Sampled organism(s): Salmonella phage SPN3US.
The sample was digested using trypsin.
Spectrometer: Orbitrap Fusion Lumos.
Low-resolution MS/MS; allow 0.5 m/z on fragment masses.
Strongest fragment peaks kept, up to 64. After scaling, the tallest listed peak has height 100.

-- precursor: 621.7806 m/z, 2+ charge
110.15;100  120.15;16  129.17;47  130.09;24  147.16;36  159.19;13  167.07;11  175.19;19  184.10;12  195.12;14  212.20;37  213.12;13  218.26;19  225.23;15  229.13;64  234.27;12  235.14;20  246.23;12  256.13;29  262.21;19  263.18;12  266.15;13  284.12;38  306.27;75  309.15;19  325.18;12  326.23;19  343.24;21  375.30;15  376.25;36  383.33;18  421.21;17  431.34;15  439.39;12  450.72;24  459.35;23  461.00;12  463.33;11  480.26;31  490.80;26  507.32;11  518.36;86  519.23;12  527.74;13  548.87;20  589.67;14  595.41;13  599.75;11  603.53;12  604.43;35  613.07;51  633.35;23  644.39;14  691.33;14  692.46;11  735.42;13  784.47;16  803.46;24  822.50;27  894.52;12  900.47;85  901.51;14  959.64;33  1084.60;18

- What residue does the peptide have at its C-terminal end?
  R = arginine.

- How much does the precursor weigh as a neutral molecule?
  That works out to 1241.547 Da: (m/z − 1.00728) × 2.

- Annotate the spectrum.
  175.19: y1
306.27: y2
421.21: y3
518.36: y4
633.35: y5
803.46: y7
900.47: y8
229.13: b2
343.24: b3
822.50: b8
212.20: b2-NH3
325.18: b3-H2O
326.23: b3-NH3
480.26: b5-NH3
613.07: precursor-H2O 2+
519.23: y4 M+1
901.51: y8 M+1

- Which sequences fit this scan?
  NNNPGLDPDMR
Reliability: 99%